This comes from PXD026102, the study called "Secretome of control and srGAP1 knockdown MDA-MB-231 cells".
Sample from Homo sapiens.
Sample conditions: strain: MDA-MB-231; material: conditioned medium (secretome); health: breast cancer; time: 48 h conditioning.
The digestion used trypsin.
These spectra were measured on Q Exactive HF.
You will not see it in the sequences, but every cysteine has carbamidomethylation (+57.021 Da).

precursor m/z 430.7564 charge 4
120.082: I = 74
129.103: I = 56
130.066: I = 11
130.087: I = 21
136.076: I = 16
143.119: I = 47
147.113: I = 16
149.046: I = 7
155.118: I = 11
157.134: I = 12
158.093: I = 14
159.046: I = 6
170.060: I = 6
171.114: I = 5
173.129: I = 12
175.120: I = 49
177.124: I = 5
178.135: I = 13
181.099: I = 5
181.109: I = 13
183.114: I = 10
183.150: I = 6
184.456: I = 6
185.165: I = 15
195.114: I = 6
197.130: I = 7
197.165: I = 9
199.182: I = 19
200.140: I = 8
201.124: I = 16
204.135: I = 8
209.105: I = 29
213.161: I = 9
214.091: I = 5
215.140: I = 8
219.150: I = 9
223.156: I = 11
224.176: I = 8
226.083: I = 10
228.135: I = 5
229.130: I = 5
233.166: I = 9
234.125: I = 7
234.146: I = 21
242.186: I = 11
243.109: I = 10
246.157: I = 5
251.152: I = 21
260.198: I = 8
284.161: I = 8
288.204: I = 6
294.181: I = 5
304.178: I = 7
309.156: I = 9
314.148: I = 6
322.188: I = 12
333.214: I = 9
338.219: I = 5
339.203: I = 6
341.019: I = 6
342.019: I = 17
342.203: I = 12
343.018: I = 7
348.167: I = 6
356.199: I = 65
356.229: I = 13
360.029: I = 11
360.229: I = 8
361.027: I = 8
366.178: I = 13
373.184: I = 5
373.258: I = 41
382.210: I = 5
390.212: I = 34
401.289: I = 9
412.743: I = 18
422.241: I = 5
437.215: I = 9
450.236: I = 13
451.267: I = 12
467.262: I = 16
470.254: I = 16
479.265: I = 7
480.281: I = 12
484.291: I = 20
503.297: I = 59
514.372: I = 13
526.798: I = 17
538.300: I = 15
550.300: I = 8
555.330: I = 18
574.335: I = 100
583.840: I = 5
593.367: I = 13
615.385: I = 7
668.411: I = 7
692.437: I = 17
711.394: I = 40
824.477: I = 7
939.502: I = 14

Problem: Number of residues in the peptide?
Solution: A total of 16 residues.

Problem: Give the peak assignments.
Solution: 175.120 [y_1 +R], 246.157 [y_2 +A], 390.212 [y_4 +GS], 503.297 [y_5 +L], 574.335 [y_6 +A], 711.394 [y_7 +H], 356.199 [y_7++], 824.477 [y_8 +L], 412.743 [y_8++], 939.502 [y_9 +D], 470.254 [y_9++], 526.798 [y_10++ +L], 242.186 [b_2 +KL], 356.229 [b_3 +N], 484.291 [b_4 +Q], 555.330 [b_5 +A], 668.411 [b_6 +L], 158.093 [y_1-NH3], 229.130 [y_2-NH3], 373.184 [y_4-NH3], 224.176 [b_2-H2O], 338.219 [b_3-H2O], 339.203 [b_3-NH3], 467.262 [b_4-NH3], 538.300 [b_5-NH3], 314.148 [internal-NQA], 322.188 [internal-LHA], 342.203 [internal-LLD], 366.178 [internal-DLH], 437.215 [internal-DLHA], 479.265 [internal-LDLH]

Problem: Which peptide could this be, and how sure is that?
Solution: KLNQALLDLHALGSAR
Assignment confidence: 99%
Other contenders: none found